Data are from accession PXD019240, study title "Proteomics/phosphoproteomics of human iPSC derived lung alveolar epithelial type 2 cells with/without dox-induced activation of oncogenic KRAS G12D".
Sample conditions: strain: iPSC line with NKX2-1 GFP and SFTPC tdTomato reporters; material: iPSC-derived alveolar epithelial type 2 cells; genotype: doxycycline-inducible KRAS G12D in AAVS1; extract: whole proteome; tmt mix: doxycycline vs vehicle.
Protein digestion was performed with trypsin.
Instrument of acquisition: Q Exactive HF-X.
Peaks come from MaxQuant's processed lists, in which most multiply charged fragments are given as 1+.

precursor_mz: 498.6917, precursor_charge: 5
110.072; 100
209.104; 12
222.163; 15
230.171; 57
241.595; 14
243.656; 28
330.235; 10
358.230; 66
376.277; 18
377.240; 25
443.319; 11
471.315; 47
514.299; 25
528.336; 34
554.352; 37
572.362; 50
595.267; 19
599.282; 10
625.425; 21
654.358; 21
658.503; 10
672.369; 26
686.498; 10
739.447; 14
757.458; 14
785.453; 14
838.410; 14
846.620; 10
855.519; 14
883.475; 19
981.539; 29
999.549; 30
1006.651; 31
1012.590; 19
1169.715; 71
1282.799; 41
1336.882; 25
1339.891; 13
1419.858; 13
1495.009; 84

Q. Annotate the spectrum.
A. [(376.28, "y1+"), (846.62, "y3+"), (1006.65, "y4+"), (1169.72, "y5+"), (1282.80, "y6+"), (1419.86, "y7+"), (377.24, "b1+"), (514.30, "b2+"), (672.37, "b4+"), (785.45, "b5+"), (999.55, "b7+"), (654.36, "b4-H2O+"), (981.54, "b7-H2O+"), (757.46, "a5+"), (209.10, "internal-AH"), (110.07, "H immonium"), (230.17, "cleaved tag")]

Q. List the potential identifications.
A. [TMT6plex]-FHTGLVDAHLYC[Carbamidomethyl]LK[TMT6plex]K[TMT6plex]
Confidence: near certain
Other possibilities: none

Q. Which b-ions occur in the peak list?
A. b1, b2, b4, b5 and b7.

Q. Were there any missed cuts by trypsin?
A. The sequence shows 1: after K14.